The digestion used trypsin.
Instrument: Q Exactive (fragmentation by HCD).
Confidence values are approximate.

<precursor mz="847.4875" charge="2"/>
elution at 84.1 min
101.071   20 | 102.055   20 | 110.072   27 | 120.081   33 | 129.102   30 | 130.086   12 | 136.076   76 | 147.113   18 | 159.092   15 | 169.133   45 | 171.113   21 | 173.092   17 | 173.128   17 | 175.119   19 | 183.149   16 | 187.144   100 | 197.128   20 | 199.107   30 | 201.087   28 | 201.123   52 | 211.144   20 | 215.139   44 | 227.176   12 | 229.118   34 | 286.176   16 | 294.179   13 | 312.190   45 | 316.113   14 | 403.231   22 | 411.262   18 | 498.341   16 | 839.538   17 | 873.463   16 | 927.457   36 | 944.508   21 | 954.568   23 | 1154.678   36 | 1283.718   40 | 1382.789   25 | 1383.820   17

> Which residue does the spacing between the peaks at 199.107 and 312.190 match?
Observed 113.083, residue mass 113.084, matched to leucine or isoleucine (L/I).

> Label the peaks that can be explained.
m/z 175.12: y1
m/z 498.34: y4
m/z 839.54: y7
m/z 954.57: y8
m/z 1154.68: y10
m/z 1283.72: y11
m/z 1382.79: y12
m/z 199.11: b2
m/z 312.19: b3
m/z 411.26: b4
m/z 294.18: b3-H2O
m/z 171.11: a2
m/z 102.06: immonium E

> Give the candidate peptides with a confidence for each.
TPLVESIDVIELPLR
How sure: very strong, 99%